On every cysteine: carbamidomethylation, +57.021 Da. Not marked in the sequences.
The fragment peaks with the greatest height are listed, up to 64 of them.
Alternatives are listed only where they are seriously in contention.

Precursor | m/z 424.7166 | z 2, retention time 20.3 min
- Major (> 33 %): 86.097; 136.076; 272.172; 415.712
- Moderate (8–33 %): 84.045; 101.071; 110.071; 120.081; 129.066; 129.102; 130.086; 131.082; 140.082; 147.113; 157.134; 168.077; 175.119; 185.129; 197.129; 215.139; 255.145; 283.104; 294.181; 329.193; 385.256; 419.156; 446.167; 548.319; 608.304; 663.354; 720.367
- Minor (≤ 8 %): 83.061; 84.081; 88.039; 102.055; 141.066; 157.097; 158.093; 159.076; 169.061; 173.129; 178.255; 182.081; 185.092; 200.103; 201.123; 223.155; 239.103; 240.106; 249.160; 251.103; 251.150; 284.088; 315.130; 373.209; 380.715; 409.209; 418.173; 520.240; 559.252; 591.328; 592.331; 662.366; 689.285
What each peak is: y1 +R 175.12, y2 +P 272.17, y3 +I 385.26, y4 +Y 548.32, y6 +GD 720.37, y2-NH3 255.15, b2-H2O 168.08, b2-NH3 169.06, b3-H2O 283.10, b3-NH3 284.09, b4-H2O 446.17, b5-H2O 559.25, a1 101.07, a2 158.09, parent-H2O 2+ 415.71, Imm-Q-NH3 84.05, Imm-L/I 86.10, Imm-D 88.04, Imm-Y 136.08
Interpretation: QGDYIPR
How sure: confident, 99%
Mods: none; Elemental formula: C37H57N11O12; Monoisotopic mass: 847.4188 Da; Explained intensity: 55%; Bond coverage: 5 of 6; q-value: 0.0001; Protein match: Acyl-CoA dehydrogenase family member 10 (ACAD10, Q6JQN1); Organism: Homo sapiens; Neutral mass: 847.419 Da; Residues whose order the peaks leave open: G2-D3

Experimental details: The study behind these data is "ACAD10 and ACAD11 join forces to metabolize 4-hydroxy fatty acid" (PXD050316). The sample was prepared from Homo sapiens. Enzyme: trypsin. Mass spectrometer: Orbitrap Fusion Lumos. Fragmentation method: HCD.